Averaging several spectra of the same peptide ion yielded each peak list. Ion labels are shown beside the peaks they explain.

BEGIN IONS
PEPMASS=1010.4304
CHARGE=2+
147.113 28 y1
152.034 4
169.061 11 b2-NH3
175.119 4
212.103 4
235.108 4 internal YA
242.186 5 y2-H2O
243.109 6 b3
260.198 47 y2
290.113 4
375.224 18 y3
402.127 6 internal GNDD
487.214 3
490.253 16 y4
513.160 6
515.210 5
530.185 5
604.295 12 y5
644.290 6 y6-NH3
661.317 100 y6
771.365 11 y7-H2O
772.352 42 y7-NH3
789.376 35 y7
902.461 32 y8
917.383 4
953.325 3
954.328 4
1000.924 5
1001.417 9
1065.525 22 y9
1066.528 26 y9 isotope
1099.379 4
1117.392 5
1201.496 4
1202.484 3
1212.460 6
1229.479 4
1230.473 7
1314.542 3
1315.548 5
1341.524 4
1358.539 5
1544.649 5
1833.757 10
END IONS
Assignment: GQGCYASAGGCYLQGNDDLK (confident)
PTMs: none
Intensity explained: 78%
Backbone bonds with an ion: 10 of 19
Source protein: Ferrienterobactin receptor (fepA, P05825)
Position in protein: 506-525
Organism: Escherichia coli
Order taken from the database: G1-G3, C4-C11

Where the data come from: The sample was prepared from Escherichia coli. Note that fragmentation was by HCD.